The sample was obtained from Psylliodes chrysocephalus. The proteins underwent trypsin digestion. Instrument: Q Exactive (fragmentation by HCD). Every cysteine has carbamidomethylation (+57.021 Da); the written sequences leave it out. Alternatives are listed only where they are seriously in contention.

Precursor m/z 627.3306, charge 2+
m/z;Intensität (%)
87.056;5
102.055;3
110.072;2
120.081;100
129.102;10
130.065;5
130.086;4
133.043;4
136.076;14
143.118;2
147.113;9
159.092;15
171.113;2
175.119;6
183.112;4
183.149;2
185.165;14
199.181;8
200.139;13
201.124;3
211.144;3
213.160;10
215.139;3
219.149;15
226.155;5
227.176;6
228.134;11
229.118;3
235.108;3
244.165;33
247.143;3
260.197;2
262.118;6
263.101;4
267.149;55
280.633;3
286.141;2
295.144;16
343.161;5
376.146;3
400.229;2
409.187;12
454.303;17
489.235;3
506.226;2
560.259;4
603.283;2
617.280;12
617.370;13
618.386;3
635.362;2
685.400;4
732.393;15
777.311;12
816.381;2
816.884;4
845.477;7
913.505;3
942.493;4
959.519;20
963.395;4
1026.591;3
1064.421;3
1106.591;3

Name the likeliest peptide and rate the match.
FFNIDYPLPK
Conf.: 0.99

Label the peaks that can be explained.
- imm N, 87.06
- imm F, 120.08
- y1-H2O, 129.10
- y1-NH3, 130.09
- imm Y, 136.08
- y1, 147.11
- internal PL-CO, 183.15
- internal NI-CO, 200.14
- internal ID-CO, 201.12
- internal PL, 211.14
- y2-H2O, 226.16
- internal NI, 228.13
- internal ID, 229.12
- y2, 244.17
- internal FN, 262.12
- a2, 267.15
- b2, 295.14
- internal NID, 343.16
- b3, 409.19
- y4, 454.30
- internal IDYP, 489.24
- internal NIDY, 506.23
- y5, 617.37
- y6, 732.39
- y7, 845.48
- y8-NH3, 942.49
- y8, 959.52
- y9, 1106.59

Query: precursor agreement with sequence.
Theoretical m/z = 627.3319, thus error = -2.0 ppm.

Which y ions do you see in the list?
y1, y2, y4, y5, y6, y7, y8 and y9.

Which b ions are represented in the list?
b2 and b3.